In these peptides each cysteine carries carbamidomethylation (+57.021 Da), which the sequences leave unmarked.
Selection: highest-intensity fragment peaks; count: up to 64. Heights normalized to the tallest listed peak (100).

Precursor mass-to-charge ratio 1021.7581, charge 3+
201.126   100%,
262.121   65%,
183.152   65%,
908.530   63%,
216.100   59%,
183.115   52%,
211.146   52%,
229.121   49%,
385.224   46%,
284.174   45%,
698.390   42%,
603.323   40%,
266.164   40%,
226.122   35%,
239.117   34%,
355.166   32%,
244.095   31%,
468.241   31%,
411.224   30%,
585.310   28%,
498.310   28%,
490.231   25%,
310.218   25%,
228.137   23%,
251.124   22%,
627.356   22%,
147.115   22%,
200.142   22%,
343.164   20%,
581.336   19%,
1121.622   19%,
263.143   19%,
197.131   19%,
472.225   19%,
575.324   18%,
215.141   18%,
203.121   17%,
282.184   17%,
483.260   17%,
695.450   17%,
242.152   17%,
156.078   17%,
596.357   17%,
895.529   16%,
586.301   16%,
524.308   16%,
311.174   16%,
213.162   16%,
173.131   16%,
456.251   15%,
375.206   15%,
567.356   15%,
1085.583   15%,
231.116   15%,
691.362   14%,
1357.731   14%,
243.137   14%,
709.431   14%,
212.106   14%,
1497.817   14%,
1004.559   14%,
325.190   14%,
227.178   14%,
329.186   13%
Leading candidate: unidentified

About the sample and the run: The sample analysed here came from Borreliella burgdorferi. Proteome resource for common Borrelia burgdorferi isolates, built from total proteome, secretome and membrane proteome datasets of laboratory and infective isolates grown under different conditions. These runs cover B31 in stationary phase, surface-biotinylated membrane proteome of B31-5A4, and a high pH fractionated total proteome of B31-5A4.